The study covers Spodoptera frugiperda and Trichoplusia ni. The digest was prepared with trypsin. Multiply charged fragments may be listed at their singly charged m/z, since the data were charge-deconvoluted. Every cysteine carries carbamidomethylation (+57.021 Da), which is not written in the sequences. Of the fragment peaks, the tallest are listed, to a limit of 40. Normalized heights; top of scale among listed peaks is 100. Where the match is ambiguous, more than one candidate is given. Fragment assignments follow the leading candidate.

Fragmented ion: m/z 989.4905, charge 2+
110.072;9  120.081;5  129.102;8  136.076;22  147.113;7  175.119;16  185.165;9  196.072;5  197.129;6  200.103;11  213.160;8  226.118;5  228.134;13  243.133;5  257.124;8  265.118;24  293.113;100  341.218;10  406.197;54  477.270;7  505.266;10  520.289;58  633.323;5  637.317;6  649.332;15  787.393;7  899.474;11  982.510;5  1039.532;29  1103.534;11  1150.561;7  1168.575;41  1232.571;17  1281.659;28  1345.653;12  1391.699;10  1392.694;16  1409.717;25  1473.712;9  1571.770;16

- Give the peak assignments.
  y_1 +R (175.119); y_4 +PTF (520.289); y_5 +E (649.332); y_7 +IH (899.474); y_9 +GM[+15.9949] (1103.534); y_10 +E (1232.571); y_11 +I (1345.653); y_12 +Q (1473.712); b_2 +YE (293.113); b_3 +L (406.197); b_4 +V (505.266); b_5 +Q (633.323); y_8-CH4SO (982.510); y_9-CH4SO (1039.532); y_10-CH4SO (1168.575); y_11-CH4SO (1281.659); y_12-CH4SO (1409.717); a_2 (265.118); a_4 (477.270); int LV-CO (185.165); int LV (213.160); int VQ (228.134); int EL (243.133); int LVQ (341.218); imm. H (110.072); imm. F (120.081); imm. Y (136.076)

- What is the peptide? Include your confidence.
  YELVQIEGM[+15.9949]IHEPTFR [0.99]

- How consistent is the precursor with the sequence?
  The theoretical m/z is 989.4906, which gives an error of -0.1 ppm.